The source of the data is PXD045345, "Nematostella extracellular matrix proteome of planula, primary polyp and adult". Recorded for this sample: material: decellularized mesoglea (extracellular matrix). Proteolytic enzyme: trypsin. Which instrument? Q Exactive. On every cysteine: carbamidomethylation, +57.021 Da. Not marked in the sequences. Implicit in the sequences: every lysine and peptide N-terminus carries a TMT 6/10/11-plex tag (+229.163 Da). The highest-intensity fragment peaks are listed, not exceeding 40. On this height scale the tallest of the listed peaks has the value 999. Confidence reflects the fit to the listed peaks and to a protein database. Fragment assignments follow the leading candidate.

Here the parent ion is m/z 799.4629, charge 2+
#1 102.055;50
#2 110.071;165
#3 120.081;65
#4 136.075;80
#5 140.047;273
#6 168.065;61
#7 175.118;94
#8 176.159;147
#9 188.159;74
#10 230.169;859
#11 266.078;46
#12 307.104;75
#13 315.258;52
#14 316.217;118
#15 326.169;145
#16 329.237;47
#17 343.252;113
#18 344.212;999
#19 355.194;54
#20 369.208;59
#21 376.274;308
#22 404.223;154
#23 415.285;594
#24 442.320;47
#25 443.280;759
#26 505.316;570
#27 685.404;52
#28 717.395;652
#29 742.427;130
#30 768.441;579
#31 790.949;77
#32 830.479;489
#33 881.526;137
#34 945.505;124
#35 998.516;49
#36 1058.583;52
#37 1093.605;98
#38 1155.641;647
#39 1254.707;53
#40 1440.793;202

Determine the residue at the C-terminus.
Lysine, i.e. K.

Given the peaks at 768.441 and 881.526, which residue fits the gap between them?
Gap 113.085: leucine or isoleucine (L/I), residue mass 113.084.

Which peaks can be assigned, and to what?
102.055,E immonium
230.169,intact tag
316.217,a1
326.169,int(PLD)
344.212,b1
376.274,y1
415.285,a2
443.280,b2
505.316,y2
717.395,y4
768.441,b5
790.949,parent-NH3²⁺
830.479,y5
881.526,b6
945.505,y6
1058.583,y7
1093.605,b8
1155.641,y8
1254.707,y9

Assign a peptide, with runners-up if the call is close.
NVPLDLPDEK
Estimated confidence: confident
Competing matches: n/a

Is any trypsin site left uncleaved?
None present.